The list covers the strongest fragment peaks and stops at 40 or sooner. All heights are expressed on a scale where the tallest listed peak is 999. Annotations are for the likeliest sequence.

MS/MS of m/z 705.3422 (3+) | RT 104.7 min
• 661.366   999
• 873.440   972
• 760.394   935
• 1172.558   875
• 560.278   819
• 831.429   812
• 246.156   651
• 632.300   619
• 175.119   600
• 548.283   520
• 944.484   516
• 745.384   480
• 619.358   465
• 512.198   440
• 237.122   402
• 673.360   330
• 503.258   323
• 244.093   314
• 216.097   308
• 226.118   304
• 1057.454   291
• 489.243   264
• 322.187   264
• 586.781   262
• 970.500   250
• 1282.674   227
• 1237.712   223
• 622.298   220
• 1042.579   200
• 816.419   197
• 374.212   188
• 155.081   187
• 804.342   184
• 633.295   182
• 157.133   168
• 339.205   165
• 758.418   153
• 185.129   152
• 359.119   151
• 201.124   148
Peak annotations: 175.119 y1; 374.212 y3; 503.258 y4; 632.300 y5; 745.384 y6; 816.419 y7; 873.440 y8; 944.484 y9; 1282.674 y13; 244.093 b2; 359.119 b3; 1057.454 b10; 216.097 a2; 226.118 int. PGA; 339.205 int. PGAL
Best candidate: NEDMDKVPGALAGALEEAQR [0.99]
Modified residues: none; Elemental formula: C87H144N26O33S; Mass error: -2.9 ppm; Explained intensity: 36%; Bond coverage: 12 of 19

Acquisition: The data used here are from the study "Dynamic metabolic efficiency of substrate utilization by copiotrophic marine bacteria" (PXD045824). The study's record names Alteromonas macleodii and Ruegeria pomeroyi DSS-3. Experimental condition: strain: DSS-3; material: cells; medium: acetate. Protease: trypsin. Mass spectrometer used: Orbitrap Fusion.